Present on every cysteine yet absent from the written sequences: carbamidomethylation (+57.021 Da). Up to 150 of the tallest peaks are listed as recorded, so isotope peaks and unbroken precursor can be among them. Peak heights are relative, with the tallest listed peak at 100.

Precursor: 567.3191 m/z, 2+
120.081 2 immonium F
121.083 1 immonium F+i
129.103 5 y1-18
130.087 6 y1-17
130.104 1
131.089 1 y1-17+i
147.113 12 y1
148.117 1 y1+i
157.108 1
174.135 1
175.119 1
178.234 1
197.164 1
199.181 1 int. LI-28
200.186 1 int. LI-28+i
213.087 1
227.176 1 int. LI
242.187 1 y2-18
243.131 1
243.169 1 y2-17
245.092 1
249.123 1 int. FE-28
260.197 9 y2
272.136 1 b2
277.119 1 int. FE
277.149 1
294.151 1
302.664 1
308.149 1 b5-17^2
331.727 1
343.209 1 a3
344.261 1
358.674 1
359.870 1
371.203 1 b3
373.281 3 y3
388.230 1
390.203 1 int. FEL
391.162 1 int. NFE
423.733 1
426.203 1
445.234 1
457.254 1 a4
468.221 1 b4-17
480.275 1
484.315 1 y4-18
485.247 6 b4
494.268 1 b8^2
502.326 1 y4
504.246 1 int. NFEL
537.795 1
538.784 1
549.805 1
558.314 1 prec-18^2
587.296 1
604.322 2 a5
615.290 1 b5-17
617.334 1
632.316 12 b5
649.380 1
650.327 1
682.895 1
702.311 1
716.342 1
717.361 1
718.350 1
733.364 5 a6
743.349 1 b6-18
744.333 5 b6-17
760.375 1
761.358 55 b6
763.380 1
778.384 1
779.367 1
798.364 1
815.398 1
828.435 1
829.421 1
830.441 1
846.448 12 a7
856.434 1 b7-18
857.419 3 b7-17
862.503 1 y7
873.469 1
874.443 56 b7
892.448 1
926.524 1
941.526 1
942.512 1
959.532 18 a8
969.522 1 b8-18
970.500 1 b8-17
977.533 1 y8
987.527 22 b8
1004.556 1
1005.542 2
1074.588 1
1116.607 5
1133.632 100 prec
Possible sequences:
  RDVNFELIK, firm
Molecular formula: C51H84N14O15
Calculated monoisotopic mass: 1132.6241 Da
Error: -0.4 ppm

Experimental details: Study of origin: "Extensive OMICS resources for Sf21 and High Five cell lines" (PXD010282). The study's record names Spodoptera frugiperda and Trichoplusia ni. The enzyme used for digestion was trypsin. Fragment peaks have been charge-reduced to 1+ wherever their charge could be determined.